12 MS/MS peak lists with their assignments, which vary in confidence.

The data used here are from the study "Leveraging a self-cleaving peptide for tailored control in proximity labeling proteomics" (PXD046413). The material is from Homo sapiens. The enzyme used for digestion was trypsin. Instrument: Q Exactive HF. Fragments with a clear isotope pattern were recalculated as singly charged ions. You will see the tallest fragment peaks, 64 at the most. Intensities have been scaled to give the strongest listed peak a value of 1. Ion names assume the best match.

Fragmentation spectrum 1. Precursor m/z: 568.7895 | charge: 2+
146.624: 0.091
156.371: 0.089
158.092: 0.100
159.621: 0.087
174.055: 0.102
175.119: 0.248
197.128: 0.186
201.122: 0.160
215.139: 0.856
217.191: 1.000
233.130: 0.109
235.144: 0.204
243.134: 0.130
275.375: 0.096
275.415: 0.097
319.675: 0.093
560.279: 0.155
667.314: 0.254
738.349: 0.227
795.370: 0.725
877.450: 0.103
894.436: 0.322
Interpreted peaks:
| m/z | ion |
|---|---|
| 158.092 | y1-17 |
| 175.119 | y1 |
| 215.139 | a2 |
| 243.134 | b2 |
| 560.279 | p-17^2 |
| 667.314 | y5 |
| 738.349 | y6 |
| 795.370 | y7 |
| 894.436 | y8 |
Possible identities: {"EIVGASTNW(kyn)R": "highly likely, 85%"}
Monoisotopic mass: 1135.5622 Da; Stretches of unproven order: E1-I2, S6-W9

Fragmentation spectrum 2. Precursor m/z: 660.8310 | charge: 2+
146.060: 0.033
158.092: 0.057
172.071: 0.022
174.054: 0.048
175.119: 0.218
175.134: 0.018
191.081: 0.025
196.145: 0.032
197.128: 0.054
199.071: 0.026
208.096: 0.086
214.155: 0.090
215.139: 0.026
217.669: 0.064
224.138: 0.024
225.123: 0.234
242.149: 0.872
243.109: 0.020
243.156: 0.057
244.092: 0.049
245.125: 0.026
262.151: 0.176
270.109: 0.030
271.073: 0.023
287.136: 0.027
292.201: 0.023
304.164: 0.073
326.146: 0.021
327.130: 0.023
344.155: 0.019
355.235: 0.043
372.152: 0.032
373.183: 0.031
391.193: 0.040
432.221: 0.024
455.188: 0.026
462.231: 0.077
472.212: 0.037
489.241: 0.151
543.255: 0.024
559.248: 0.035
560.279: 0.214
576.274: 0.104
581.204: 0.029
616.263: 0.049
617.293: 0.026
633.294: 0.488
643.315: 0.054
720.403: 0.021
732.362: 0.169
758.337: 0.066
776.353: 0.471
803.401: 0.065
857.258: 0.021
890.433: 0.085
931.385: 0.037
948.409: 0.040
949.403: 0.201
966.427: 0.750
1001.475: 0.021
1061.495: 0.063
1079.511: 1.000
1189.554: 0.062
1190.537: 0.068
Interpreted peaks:
| m/z | ion |
|---|---|
| 158.092 | y1-17 |
| 175.119 | y1 |
| 214.155 | a2 |
| 224.138 | b2-18 |
| 225.123 | b2-17 |
| 242.149 | b2 |
| 287.136 | y2-17 |
| 304.164 | y2 |
| 355.235 | b3 |
| 432.221 | y3 |
| 472.212 | y4-17 |
| 489.241 | y4 |
| 543.255 | y5-17 |
| 560.279 | y5 |
| 758.337 | y7-18 |
| 776.353 | y7 |
| 948.409 | y8-18 |
| 949.403 | y8-17 |
| 966.427 | y8 |
| 1061.495 | y9-18 |
| 1079.511 | y9 |
| 1189.554 | y10-18 |
| 1190.537 | y10-17 |
Possible identities: {"LQIW(kyn)DTAGQER": "about even, 45%", "LQLW(kyn)DTAGQER": "about even, 45%"}
Mass alone cannot separate the I and L versions.

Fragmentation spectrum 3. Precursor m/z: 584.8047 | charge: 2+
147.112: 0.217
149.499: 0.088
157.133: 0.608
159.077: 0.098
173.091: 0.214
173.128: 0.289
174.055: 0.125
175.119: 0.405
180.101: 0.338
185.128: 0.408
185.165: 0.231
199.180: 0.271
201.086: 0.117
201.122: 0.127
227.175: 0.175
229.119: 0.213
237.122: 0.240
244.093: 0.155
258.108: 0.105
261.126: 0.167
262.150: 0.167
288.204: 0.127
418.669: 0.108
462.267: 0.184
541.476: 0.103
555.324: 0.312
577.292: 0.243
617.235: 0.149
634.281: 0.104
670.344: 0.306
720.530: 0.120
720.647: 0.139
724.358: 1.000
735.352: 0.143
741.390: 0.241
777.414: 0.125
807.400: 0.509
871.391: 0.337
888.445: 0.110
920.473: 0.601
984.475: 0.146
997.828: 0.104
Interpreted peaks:
| m/z | ion |
|---|---|
| 157.133 | a2 |
| 175.119 | y1 |
| 185.128 | b2 |
| 262.150 | y2 |
| 462.267 | y4 |
| 577.292 | y5 |
| 724.358 | y6 |
| 807.400 | y7-64 |
| 871.391 | y7 |
| 984.475 | y8 |
Possible identities: {"AIIM(ox)FDVTSR": "almost certain, 99%"}
Monoisotopic mass: 1167.5958 Da; Stretches of unproven order: A1-I2, V7-T8

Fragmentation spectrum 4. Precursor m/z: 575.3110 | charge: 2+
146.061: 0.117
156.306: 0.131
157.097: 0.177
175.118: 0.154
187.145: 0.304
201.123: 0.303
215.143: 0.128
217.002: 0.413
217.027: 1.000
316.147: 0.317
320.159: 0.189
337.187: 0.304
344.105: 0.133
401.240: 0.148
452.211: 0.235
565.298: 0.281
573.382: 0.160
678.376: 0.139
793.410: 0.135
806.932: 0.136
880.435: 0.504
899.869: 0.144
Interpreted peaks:
| m/z | ion |
|---|---|
| 157.097 | b2 |
| 316.147 | internal-ISD |
| 320.159 | y2-17 |
| 337.187 | y2 |
| 452.211 | y3 |
| 565.298 | y4 |
| 678.376 | y5 |
| 793.410 | y6 |
| 880.435 | y7 |
Possible identities: {"GVISDILDW(kyn)K": "highly likely, 90%"}
Monoisotopic mass: 1148.6077 Da; Stretches of unproven order: G1-V2, W9-K10

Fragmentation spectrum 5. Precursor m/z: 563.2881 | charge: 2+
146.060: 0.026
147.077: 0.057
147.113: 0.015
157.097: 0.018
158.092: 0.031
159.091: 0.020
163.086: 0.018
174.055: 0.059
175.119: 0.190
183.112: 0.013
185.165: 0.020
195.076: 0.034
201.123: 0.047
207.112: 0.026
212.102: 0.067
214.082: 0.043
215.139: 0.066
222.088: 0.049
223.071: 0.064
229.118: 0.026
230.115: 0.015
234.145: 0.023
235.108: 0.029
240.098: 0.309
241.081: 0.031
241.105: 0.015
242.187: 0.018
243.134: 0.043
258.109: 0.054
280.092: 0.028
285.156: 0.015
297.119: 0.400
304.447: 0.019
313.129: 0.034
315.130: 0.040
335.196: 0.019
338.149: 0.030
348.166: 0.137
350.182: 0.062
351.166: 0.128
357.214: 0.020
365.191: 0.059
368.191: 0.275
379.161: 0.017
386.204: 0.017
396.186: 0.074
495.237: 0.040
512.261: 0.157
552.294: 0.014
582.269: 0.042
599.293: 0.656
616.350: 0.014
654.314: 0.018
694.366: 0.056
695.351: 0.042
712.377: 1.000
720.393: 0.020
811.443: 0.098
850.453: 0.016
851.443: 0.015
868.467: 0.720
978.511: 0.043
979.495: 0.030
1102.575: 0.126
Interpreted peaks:
| m/z | ion |
|---|---|
| 157.097 | internal-GV |
| 158.092 | y1-17 |
| 159.091 | imm(W) |
| 175.119 | y1 |
| 183.112 | internal-LS-18 |
| 201.123 | internal-LS |
| 207.112 | internal-SF-28 |
| 230.115 | a2 |
| 235.108 | internal-SF |
| 240.098 | b2-18 |
| 241.081 | b2-17 |
| 258.109 | b2 |
| 285.156 | internal-QGV |
| 297.119 | b3-18 |
| 315.130 | b3 |
| 338.149 | internal-FW(kyn) |
| 348.166 | y2-17 |
| 357.214 | internal-GVLS |
| 365.191 | y2 |
| 396.186 | b4-18 |
| 495.237 | y3-17 |
| 512.261 | y3 |
| 582.269 | y4-17 |
| 599.293 | y4 |
| 694.366 | y5-18 |
| 695.351 | y5-17 |
| 712.377 | y5 |
| 811.443 | y6 |
| 850.453 | y7-18 |
| 851.443 | y7-17 |
| 868.467 | y7 |
| 978.511 | y8-18 |
| 979.495 | y8-17 |
Possible identities: {"EQGVLSFW(kyn)R": "highly likely, 90%"}
Monoisotopic mass: 1124.5615 Da; Stretches of unproven order: E1-Q2

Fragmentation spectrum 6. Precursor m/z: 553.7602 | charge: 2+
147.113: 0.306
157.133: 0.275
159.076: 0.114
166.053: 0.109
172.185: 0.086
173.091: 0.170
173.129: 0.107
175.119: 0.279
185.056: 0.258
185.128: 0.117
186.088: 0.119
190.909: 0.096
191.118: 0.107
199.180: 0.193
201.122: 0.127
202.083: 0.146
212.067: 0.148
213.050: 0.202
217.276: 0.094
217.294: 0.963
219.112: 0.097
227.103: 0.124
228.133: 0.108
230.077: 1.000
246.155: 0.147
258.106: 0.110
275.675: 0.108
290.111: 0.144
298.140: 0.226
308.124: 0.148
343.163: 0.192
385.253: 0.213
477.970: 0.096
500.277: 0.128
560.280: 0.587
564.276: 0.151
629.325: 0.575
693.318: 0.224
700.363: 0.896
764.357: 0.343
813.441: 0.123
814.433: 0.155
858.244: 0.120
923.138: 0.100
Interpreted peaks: none
Possible identities: none found

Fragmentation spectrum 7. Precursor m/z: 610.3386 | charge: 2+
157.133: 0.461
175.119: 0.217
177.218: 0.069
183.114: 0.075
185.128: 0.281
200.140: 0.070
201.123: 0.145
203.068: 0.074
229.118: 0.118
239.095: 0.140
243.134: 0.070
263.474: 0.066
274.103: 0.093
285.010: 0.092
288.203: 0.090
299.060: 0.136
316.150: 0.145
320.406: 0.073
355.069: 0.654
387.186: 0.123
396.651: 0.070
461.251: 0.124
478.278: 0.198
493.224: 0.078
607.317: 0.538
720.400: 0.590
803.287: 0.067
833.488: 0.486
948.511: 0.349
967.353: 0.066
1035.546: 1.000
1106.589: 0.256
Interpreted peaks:
| m/z | ion |
|---|---|
| 157.133 | a2 |
| 175.119 | y1 |
| 185.128 | b2 |
| 201.123 | internal-DL-28 |
| 203.068 | internal-SD |
| 229.118 | internal-DL |
| 243.134 | internal-LE |
| 274.103 | internal-ASD |
| 288.203 | y2 |
| 316.150 | internal-SDL |
| 387.186 | b4 |
| 461.251 | y3-17 |
| 478.278 | y3 |
| 607.317 | y4 |
| 720.400 | y5 |
| 833.488 | y6 |
| 948.511 | y7 |
| 1035.546 | y8 |
| 1106.589 | y9 |
Possible identities: {"LASDLLEW(kyn)IR": "highly likely, 90%"}
Monoisotopic mass: 1218.6608 Da; Stretches of unproven order: none

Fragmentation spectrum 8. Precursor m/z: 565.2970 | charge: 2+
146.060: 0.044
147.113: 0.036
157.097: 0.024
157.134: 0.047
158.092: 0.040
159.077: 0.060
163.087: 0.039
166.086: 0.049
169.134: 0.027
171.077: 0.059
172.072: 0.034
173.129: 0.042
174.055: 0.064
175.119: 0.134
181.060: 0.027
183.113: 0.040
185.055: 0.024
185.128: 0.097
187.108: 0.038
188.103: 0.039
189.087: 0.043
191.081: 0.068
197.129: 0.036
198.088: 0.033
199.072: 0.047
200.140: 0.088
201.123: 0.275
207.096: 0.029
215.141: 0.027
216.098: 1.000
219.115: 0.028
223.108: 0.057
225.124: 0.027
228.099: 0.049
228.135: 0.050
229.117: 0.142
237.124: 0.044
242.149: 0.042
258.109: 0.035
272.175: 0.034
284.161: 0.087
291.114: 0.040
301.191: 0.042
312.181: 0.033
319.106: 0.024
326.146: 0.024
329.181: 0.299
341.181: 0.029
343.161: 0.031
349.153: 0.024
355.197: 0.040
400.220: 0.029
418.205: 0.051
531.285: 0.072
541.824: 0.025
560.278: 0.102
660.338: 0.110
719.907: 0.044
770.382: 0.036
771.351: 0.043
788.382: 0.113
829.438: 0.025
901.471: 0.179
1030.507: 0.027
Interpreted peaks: none
Possible identities: unassigned

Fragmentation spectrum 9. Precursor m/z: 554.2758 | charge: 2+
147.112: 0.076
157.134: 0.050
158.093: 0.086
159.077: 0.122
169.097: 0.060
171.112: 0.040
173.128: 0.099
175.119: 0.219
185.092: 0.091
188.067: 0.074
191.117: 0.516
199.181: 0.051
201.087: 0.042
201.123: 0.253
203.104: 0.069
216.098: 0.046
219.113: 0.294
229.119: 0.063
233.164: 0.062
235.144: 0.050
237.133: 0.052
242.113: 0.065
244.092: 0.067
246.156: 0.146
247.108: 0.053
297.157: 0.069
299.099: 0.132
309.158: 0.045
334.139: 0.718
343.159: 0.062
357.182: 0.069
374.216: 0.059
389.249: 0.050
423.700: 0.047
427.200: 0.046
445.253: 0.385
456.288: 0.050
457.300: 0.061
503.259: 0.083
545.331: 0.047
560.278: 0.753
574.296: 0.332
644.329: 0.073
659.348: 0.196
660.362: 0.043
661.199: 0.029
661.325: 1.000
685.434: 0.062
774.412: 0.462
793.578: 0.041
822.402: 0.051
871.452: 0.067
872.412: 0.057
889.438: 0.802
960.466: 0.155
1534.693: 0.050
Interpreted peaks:
| m/z | ion |
|---|---|
| 158.093 | y1-17 |
| 173.128 | internal-LS-28 |
| 175.119 | y1 |
| 191.117 | a2 |
| 201.123 | internal-LS |
| 219.113 | b2 |
| 229.119 | internal-DL |
| 334.139 | b3 |
| 574.296 | y5 |
| 661.325 | y6 |
| 774.412 | y7 |
| 872.412 | y8-17 |
| 889.438 | y8 |
| 960.466 | y9 |
Possible identities: {"FADLSE(me)AANR": "less likely, 20%", "FADLSEAANR(me)": "less likely, 5%"}
Localization is not certain.

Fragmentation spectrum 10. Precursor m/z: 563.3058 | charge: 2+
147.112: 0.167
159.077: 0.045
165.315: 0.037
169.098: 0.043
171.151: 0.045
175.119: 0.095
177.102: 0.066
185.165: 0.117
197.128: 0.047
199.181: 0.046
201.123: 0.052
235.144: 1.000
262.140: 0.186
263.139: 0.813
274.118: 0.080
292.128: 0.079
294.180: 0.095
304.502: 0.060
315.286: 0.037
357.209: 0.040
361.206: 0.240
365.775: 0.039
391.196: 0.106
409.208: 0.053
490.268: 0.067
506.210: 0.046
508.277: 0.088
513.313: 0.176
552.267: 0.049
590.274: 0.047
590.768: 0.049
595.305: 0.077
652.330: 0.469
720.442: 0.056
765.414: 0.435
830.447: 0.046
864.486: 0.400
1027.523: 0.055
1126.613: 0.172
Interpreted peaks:
| m/z | ion |
|---|---|
| 147.112 | y1 |
| 262.140 | y2 |
| 274.118 | internal-FGS-18 |
| 292.128 | internal-FGS |
| 361.206 | y3 |
| 391.196 | y7-18^2 |
| 490.268 | y4-18 |
| 508.277 | y4 |
| 595.305 | y5 |
| 652.330 | y6 |
| 765.414 | b7 |
| 864.486 | b8 |
Possible identities: {"RLGFGSFVDK": "about even, 50%", "RIGFGSFVDK": "about even, 50%"}
Mass alone cannot separate the I and L versions.

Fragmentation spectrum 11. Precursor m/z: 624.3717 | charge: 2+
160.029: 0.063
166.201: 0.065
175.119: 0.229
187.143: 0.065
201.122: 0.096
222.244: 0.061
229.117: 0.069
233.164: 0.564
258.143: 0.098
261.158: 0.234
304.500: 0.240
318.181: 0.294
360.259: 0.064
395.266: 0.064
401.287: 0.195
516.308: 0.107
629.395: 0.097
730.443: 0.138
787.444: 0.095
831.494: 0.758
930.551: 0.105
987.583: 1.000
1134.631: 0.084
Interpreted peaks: none
Possible identities: none found

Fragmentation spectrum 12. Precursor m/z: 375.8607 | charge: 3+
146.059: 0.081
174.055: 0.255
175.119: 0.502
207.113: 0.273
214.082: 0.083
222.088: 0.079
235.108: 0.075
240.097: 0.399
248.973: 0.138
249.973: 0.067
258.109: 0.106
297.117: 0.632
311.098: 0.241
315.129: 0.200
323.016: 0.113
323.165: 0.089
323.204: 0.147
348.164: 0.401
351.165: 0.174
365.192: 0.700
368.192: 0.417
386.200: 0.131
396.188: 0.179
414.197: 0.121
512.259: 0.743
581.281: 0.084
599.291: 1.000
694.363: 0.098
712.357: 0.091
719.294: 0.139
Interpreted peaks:
| m/z | ion |
|---|---|
| 175.119 | y1 |
| 207.113 | internal-SF-28 |
| 235.108 | internal-SF |
| 240.097 | b2-18 |
| 258.109 | b2 |
| 297.117 | b3-18 |
| 315.129 | b3 |
| 348.164 | y2-17 |
| 365.192 | y2 |
| 386.200 | a4 |
| 396.188 | b4-18 |
| 414.197 | b4 |
| 512.259 | y3 |
| 581.281 | y4-18 |
| 599.291 | y4 |
| 694.363 | y5-18 |
Possible identities: {"EQGVLSFW(kyn)R": "highly likely, 90%"}
Monoisotopic mass: 1124.5615 Da; Stretches of unproven order: E1-Q2